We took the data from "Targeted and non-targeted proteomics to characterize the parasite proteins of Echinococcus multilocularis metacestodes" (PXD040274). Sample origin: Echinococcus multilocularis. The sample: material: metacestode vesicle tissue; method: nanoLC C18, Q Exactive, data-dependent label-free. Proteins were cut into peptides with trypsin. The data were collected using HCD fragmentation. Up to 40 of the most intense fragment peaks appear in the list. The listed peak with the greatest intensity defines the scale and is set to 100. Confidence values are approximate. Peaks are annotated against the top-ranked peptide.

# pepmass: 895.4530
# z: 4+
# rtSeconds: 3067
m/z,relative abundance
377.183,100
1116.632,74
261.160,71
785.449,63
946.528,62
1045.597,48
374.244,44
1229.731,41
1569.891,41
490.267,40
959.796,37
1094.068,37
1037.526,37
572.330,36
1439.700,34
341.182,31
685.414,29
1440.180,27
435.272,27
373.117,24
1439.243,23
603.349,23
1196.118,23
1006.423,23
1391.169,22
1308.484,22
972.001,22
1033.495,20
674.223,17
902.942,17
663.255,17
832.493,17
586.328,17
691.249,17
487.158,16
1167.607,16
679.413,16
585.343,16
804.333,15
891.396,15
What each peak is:
435.272 → y3
572.330 → y4
685.414 → y5
946.528 → y7
1045.597 → y8
1116.632 → y9
679.413 → y11(2+)
1569.891 → y13
785.449 → y13(2+)
972.001 → y16(2+)
1037.526 → y17(2+)
1094.068 → y18(2+)
1167.607 → y19(2+)
1196.118 → y20(2+)
959.796 → y24(3+)
377.183 → b3
490.267 → b4
603.349 → b5
585.343 → b5-H2O
586.328 → b5-NH3
261.160 → internal FL
341.182 → internal PDK
373.117 → internal PDC[Carbamidomethyl]
374.244 → internal FLL
487.158 → internal PDC[Carbamidomethyl]N
691.249 → internal PDC[Carbamidomethyl]NGF
ID: TQFLLVPDC[Carbamidomethyl]NGFLMEEDPDKLAVNFLHFLR
ID confidence: 99%
Not ruled out: nothing close
Mods: carbamidomethylation on C9
Chemical formula: C164H248N40O46S2
Calculated mass: 3577.7738 Da
Mass error: +2.5 ppm
Matched intensity: 76%
Cleavages seen: 17 of 29
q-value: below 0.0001
Protein's organism: Echinococcus multilocularis
Neutral mass: 3577.783 Da
Order taken from the database: T1-F3, P7-N10, E15-D17, P18-D19, K20-L21, N24-F25, F28-R30